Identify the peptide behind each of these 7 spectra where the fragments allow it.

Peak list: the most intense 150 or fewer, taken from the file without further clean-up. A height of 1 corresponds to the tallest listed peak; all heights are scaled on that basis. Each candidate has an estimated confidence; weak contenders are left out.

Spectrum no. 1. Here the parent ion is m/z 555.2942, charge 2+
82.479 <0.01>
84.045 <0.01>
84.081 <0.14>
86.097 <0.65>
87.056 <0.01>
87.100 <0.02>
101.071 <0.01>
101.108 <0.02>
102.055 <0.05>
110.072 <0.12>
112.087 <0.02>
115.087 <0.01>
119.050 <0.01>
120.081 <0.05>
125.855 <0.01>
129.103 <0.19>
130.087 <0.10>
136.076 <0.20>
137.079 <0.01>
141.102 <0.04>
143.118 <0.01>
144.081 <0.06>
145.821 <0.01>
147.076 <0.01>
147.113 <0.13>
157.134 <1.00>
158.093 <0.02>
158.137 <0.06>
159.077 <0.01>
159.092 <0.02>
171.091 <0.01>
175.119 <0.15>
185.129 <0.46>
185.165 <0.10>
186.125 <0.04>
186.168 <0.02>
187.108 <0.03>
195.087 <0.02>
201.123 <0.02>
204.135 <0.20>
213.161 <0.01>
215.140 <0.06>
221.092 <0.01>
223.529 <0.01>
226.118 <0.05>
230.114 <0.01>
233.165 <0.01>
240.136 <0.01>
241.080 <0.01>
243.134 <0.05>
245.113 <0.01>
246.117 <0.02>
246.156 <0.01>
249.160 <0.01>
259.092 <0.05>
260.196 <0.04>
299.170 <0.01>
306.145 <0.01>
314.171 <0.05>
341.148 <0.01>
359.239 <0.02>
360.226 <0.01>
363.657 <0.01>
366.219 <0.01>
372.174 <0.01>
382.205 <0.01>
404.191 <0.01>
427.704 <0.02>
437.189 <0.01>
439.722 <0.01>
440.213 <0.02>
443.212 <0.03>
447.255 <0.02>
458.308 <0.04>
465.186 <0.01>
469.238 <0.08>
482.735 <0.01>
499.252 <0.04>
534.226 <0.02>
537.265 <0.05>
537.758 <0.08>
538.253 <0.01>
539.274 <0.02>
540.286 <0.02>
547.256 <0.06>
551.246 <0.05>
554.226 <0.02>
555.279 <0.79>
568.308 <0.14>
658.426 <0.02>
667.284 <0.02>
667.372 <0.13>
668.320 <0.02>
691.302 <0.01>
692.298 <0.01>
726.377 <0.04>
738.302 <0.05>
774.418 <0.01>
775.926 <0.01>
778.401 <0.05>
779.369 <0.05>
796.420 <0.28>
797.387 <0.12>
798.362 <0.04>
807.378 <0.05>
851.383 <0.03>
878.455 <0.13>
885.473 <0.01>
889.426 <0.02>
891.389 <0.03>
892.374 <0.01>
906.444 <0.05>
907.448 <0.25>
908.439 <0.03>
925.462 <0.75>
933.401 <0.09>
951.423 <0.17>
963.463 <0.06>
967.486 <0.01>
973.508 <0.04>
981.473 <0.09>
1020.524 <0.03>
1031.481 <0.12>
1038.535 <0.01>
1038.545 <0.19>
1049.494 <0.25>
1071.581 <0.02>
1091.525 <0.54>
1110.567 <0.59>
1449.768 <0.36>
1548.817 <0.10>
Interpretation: none found
Measured neutral mass: 1108.574 Da

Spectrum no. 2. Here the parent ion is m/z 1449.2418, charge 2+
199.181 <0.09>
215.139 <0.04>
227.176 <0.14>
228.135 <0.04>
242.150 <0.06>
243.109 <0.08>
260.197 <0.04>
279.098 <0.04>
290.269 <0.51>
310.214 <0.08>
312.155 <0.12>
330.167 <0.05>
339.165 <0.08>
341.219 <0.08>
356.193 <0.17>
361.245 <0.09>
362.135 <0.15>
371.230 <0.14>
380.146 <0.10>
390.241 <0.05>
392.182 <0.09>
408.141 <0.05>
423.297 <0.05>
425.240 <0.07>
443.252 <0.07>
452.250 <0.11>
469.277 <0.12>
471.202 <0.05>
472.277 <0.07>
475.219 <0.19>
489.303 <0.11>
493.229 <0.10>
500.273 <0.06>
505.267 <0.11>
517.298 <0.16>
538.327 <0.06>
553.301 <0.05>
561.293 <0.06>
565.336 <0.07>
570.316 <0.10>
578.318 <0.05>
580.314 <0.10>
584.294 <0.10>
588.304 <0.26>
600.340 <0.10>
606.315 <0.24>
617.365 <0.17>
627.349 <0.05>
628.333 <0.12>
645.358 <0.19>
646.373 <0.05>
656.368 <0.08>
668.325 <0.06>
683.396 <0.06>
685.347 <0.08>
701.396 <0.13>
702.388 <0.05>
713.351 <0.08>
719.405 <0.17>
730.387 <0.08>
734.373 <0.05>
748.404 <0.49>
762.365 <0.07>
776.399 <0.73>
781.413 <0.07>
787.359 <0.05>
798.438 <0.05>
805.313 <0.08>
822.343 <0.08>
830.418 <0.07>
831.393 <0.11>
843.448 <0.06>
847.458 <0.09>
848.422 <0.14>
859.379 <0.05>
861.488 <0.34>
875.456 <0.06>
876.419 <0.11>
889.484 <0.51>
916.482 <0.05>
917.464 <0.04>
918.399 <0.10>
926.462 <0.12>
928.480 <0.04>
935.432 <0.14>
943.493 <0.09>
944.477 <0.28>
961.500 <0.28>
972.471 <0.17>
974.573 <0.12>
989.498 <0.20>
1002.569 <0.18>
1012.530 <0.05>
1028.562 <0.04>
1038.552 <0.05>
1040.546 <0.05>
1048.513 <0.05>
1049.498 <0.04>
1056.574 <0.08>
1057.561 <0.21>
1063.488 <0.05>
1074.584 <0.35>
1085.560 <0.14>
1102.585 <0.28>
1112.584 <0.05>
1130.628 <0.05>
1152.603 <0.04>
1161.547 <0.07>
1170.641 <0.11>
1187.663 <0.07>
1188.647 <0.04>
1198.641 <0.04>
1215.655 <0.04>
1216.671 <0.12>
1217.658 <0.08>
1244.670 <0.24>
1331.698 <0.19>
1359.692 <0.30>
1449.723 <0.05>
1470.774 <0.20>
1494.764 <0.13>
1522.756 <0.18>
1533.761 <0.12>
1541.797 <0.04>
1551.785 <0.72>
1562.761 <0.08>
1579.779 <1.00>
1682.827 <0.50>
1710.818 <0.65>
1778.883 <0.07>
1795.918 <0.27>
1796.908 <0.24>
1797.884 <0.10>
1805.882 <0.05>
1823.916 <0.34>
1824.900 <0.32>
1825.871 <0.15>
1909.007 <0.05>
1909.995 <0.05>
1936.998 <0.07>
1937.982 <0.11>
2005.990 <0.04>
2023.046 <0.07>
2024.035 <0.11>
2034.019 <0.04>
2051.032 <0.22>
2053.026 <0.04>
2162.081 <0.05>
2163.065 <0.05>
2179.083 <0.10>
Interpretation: no peptide assigned
Measured neutral mass: 2896.469 Da

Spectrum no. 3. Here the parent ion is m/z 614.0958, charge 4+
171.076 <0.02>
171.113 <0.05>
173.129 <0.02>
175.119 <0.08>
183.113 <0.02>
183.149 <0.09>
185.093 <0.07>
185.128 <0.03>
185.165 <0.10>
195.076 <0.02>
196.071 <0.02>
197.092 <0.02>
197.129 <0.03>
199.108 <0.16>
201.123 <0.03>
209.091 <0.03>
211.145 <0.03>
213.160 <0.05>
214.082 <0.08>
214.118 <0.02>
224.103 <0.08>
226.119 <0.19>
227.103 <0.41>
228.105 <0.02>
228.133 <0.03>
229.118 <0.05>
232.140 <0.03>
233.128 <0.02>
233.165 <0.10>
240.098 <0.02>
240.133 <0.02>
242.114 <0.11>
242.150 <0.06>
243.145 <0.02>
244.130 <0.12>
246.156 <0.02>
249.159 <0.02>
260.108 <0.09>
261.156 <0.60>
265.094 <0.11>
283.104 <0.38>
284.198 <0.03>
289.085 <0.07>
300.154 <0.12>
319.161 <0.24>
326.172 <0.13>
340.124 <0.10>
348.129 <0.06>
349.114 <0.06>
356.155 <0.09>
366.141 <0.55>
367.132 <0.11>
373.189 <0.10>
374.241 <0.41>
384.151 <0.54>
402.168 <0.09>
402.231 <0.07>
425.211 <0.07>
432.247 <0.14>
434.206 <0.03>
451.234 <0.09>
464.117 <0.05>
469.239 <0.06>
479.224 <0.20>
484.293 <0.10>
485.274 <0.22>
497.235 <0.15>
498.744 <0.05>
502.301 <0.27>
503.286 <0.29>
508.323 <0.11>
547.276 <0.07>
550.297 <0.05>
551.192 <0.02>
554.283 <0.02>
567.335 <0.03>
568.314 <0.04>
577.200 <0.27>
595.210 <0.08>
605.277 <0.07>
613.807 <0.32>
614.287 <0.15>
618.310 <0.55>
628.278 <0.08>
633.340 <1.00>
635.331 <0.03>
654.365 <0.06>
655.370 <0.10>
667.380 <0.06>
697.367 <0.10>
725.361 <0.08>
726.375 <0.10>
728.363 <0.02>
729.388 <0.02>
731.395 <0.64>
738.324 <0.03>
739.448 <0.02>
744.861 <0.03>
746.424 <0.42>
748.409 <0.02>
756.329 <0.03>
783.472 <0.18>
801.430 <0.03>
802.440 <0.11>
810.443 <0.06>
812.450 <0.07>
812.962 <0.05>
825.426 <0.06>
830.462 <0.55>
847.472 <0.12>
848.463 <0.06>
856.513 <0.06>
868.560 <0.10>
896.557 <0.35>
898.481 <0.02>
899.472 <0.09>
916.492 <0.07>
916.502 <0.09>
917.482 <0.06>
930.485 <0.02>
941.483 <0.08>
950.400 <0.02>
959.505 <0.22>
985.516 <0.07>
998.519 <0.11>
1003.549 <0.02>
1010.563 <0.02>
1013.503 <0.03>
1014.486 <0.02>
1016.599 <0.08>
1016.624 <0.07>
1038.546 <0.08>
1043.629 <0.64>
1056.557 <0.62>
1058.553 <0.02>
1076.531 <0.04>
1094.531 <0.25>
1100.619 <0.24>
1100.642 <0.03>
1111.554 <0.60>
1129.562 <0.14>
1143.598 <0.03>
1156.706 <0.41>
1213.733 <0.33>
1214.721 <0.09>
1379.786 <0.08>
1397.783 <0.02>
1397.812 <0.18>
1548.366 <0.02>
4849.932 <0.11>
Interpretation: KVEK[Carbamidomethyl]AGLIFIGPSPEVIDALGDK
Confidence: very weak
Could also be: K[Carbamidomethyl]VEKAGLIFIGPSPEVIDALGDK, very weak; KVE[Carbamidomethyl]KAGLIFIGPSPEVIDALGDK, very weak
Measured neutral mass: 2452.354 Da
Peak identities (top candidate): b2-NH3 (211.145), int(GPS-H2O) (224.103), int(GPS) (242.114), int(AGL) (242.150), y2-H2O (244.130), int(GLI) (284.198), int(IDA) (300.154), y3 (319.161), int(PEV) (326.172), int(LIF) (374.241), y4 (432.247), y5-H2O (485.274), y5 (503.286), int(PEVID) (554.283), y6 (618.310), y14-NH3 2+ (697.367), y7 (731.395), b7 (783.472), b15 2+ (812.450), y8 (830.462), a8 (868.560), b8 (896.557), y9-H2O (941.483), y9 (959.505), y10-H2O (1038.546), b9 (1043.629), y10 (1056.557), y11 (1143.598), b10 (1156.706), b11 (1213.733), b13 (1397.812)

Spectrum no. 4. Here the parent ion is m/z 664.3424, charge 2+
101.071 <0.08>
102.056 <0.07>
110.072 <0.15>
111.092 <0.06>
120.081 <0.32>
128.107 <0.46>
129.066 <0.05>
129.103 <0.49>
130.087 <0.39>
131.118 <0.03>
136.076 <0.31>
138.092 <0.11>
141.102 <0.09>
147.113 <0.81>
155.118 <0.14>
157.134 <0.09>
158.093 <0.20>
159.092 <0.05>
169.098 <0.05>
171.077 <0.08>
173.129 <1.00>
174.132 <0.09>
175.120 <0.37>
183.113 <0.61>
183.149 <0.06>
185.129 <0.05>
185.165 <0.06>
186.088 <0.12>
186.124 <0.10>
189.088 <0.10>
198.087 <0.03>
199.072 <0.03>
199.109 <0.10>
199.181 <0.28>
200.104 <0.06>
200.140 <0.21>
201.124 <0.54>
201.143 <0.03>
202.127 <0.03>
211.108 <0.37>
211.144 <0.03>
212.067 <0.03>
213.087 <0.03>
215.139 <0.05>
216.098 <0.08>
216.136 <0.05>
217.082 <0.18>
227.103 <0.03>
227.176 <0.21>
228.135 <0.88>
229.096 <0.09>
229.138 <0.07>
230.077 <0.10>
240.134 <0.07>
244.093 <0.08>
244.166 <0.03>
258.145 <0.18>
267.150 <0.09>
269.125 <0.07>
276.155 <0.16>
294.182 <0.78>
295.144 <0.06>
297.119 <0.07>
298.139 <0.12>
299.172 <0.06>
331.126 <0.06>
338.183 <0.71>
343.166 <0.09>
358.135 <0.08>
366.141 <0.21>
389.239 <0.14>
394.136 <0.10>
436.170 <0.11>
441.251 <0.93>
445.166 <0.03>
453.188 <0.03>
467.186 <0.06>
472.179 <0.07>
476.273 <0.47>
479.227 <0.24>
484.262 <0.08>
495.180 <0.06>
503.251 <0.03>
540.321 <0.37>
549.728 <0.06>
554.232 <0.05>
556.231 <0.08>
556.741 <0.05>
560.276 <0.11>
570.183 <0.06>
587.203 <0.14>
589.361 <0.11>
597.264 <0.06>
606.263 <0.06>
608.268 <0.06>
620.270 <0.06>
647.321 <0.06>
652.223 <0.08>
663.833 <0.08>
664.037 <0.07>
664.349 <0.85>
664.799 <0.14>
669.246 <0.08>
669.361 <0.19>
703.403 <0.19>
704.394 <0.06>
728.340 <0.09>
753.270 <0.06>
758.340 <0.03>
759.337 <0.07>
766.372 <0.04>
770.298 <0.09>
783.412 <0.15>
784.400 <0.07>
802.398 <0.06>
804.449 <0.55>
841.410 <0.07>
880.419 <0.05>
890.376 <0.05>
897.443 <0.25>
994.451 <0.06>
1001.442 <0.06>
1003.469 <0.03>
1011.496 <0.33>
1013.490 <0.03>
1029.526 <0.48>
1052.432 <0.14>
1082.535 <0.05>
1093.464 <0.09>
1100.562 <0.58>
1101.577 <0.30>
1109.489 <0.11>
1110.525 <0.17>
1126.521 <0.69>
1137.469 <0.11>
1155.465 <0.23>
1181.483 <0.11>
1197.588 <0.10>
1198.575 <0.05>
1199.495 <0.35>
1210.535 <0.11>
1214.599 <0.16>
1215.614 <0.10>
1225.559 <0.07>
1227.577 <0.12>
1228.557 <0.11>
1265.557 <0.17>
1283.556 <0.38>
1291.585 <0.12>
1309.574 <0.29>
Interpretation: LNAD[Dehydrated]GATNLSLEK
Confidence: strong
Could also be: -
Precursor mass error: -5.8 ppm | Protein match: Transaldolase (SMACR_05032, A0A8S9A325) | Residues: 264-276 | Measured neutral mass: 1326.670 Da
Peak identities: immonium E (102.056), y1-H2O (129.103), y1-NH3 (130.087), y1 (147.113), a2 (200.140), a2 M+1 (201.143), b2-NH3 (211.108), b2 (228.135), b2 M+1 (229.138), y2-H2O (258.145), y2 (276.155), int(AD[Dehydrated]GA) (297.119), b3 (299.172), y3 (389.239), y4 (476.273), y5 (589.361), b7-NH3 (608.268), parent 2+ (664.349), y6 (703.403), y7 (804.449), y10 (1029.526), y11 (1100.562), y12-NH3 (1197.588), y12 (1214.599)

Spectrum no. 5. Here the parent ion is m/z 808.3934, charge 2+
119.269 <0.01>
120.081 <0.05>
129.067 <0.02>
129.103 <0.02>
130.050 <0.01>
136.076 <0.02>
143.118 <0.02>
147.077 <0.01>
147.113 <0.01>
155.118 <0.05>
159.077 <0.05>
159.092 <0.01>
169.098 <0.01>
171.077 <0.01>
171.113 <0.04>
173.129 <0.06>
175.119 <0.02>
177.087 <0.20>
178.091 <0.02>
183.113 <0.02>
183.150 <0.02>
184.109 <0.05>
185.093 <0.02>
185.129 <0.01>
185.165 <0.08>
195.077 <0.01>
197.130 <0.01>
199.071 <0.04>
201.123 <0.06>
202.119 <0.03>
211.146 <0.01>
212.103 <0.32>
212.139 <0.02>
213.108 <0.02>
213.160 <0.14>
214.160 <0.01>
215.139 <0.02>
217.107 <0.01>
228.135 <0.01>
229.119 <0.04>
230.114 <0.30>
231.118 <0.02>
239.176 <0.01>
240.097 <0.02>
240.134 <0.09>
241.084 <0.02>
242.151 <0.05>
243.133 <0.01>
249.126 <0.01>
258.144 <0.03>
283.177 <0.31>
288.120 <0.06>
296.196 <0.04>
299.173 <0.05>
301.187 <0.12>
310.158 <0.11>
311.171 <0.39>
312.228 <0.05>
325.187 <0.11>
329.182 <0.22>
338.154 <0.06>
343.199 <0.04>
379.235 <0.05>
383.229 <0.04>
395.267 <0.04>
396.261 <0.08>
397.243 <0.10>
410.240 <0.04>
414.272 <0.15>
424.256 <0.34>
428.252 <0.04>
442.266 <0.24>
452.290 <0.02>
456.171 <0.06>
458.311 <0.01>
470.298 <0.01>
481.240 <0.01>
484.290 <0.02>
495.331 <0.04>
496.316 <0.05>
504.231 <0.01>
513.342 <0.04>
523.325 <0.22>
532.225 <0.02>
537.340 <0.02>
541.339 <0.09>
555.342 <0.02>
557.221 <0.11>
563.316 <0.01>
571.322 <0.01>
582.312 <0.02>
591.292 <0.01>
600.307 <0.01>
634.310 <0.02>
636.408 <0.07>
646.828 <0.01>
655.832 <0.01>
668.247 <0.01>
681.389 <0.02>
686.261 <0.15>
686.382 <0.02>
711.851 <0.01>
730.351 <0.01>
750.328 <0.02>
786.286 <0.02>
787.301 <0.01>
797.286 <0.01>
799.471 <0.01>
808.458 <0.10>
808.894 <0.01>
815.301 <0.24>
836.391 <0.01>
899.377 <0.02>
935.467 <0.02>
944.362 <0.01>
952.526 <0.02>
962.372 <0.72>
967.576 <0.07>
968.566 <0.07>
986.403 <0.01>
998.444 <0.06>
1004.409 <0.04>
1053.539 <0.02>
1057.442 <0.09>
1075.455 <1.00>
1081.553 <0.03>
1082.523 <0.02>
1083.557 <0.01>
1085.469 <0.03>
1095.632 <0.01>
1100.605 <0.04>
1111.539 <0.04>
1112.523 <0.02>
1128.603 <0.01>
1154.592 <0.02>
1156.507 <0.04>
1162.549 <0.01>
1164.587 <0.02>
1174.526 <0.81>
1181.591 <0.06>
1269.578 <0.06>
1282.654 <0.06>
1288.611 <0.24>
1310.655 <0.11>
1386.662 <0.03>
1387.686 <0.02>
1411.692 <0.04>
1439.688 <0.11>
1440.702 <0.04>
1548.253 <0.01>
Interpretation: AGTVLVLFEETQESA and a sodium ion in place of a proton (+21.982 Da), position not fixed by the fragments
Confidence: strong
Could also be: -
Protein match: Uncharacterized protein (SMACR_01282, A0A8S8ZXI4) | Residues: 729-743 | Measured neutral mass: 1614.772 Da
Peak identities: immonium F (120.081), b2 (129.067), y2-H2O (159.077), int(TV-CO) (173.129), y2 (177.087), y2 M+1 (178.091), int(TV-H2O) (183.113), int(VL-CO) (185.165), int(TV) (201.123), a3 (202.119), b3-H2O (212.103), b3-H2O M+1 (213.108), int(VL) (213.160), b3 (230.114), b3 M+1 (231.118), int(GTV-H2O) (240.134), int(GTV) (258.144), y3-H2O (288.120), a4 (301.187), b4-H2O (311.171), int(VLV) (312.228), b4 (329.182), a5 (414.272), b5-H2O (424.256), b5 (442.266), a6 (513.342), b6-H2O (523.325), b6 (541.339), b7-H2O (636.408), y7-H2O (797.286), y7 (815.301), y8-H2O (944.362), b9 (952.526), y8 (962.372), y9-H2O (1057.442), y9 (1075.455), b10 (1081.553), y10-H2O (1156.507), b11-H2O (1164.587), y10 (1174.526), b12 (1310.655), y12 (1386.662), b13 (1439.688), b13 M+1 (1440.702)

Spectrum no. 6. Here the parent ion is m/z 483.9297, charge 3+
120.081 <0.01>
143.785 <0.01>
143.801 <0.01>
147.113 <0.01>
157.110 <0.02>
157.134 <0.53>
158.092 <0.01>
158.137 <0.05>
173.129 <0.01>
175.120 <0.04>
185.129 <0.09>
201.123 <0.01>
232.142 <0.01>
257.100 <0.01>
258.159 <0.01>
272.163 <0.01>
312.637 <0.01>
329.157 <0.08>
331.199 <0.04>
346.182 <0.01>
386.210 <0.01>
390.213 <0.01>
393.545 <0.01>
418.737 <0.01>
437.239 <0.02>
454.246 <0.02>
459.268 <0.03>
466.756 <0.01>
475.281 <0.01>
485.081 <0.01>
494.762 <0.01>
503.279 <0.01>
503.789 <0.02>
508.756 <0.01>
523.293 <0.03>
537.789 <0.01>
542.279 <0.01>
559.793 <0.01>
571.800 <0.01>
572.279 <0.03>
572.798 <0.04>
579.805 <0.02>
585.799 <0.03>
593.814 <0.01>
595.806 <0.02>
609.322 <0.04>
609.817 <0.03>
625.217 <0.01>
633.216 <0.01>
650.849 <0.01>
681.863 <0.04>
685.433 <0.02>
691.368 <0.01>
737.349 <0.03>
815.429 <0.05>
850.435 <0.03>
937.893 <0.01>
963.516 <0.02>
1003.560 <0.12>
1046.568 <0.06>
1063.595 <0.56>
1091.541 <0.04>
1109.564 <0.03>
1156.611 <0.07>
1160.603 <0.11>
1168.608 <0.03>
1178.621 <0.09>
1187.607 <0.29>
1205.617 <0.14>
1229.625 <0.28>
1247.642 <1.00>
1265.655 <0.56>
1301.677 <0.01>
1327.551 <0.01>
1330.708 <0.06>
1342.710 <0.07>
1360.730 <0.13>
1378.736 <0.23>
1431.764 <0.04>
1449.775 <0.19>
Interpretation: unidentified
Measured neutral mass: 1448.767 Da

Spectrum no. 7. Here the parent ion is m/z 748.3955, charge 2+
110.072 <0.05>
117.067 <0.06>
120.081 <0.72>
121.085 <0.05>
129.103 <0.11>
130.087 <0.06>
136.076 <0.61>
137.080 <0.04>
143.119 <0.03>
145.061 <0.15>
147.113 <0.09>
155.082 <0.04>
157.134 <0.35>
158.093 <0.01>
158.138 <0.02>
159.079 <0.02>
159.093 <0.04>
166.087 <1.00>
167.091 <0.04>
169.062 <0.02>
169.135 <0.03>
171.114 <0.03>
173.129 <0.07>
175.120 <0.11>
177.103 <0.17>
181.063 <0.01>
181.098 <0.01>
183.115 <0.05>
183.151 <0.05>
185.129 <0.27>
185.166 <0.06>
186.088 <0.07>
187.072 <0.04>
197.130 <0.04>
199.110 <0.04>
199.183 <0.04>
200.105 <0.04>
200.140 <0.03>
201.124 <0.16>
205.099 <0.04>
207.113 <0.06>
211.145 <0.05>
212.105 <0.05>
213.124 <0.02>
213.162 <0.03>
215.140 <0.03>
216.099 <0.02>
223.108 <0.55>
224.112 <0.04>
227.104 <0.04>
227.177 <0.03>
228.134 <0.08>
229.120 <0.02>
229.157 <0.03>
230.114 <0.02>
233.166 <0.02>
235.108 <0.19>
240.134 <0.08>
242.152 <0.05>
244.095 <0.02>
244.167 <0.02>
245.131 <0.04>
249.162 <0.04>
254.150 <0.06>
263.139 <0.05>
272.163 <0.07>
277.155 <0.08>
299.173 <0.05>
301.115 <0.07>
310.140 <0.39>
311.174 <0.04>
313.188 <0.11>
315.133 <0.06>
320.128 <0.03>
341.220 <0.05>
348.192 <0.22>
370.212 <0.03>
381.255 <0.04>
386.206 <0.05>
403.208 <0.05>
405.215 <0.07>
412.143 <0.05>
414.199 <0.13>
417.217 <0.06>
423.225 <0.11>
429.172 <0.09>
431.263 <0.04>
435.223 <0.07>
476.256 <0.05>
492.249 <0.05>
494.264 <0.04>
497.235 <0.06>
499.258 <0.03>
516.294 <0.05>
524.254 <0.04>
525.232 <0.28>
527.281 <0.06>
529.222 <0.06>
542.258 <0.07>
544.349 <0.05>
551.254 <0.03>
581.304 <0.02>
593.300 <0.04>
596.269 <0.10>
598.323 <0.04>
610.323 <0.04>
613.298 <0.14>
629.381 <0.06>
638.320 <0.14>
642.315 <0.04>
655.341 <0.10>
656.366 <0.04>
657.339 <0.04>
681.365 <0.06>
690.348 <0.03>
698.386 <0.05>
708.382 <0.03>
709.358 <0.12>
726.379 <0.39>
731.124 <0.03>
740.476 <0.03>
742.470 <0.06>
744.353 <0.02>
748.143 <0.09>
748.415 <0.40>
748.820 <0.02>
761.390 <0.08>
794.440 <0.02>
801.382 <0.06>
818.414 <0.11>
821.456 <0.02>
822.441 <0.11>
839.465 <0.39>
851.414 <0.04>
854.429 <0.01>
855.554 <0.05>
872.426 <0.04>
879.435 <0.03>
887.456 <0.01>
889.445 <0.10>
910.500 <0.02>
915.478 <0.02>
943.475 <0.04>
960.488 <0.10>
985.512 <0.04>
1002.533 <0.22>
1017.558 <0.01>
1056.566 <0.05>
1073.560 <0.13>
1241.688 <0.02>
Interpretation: AIQGENIIYALSGF
Confidence: very strong
Could also be: -
Precursor mass error: +3.1 ppm | Protein match: 40S ribosomal protein S21 (SMACR_04909, A0A8S8ZQD3) | Residues: 45-58 | Measured neutral mass: 1494.776 Da
Peak identities: int(SG-CO) (117.067), immonium F (120.081), immonium F M+1 (121.085), immonium Y (136.076), immonium Y M+1 (137.080), int(SG) (145.061), a2 (157.134), int(QG-CO) (158.093), a2 M+1 (158.138), int(GE-CO) (159.079), y1 (166.087), y1 M+1 (167.091), int(GE-H2O) (169.062), int(LS-CO) (173.129), int(LS-H2O) (183.115), b2 (185.129), int(QG) (186.088), int(GE) (187.072), int(II-CO) (199.183), int(NI-CO) (200.140), int(LS) (201.124), y2-H2O (205.099), int(YA-CO) (207.113), int(EN-CO) (216.099), y2 (223.108), y2 M+1 (224.112), int(II) (227.177), int(NI) (228.134), int(YA) (235.108), int(IQ) (242.152), int(EN) (244.095), int(IY-CO) (249.162), int(ALS-H2O) (254.150), int(ALS) (272.163), int(IY) (277.155), int(IQG) (299.173), int(GEN) (301.115), y3 (310.140), b3 (313.188), int(QGE) (315.133), int(NII) (341.220), int(IYA) (348.192), b4 (370.212), y4-H2O (405.215), int(GENI) (414.199), y4 (423.225), int(QGEN) (429.172), int(YALS) (435.223), y5-H2O (476.256), y5 (494.264), b6-NH3 (596.269), b6 (613.298), a7 (698.386), b7-NH3 (709.358), b7 (726.379), b8-H2O (821.456), b8-NH3 (822.441), b8 (839.465), b9 (1002.533), b10 (1073.560)

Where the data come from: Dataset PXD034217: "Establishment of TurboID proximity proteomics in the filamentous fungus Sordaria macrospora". The sample was sourced from Sordaria macrospora. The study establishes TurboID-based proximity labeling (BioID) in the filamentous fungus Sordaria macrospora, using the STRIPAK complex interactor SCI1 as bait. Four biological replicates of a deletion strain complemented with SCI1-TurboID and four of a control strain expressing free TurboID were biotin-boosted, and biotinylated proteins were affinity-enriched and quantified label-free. Cleavage enzyme: trypsin. The peptides were measured on Q Exactive HF. Fragment m/z values are singly charged equivalents where a charge could be assigned, and as recorded otherwise.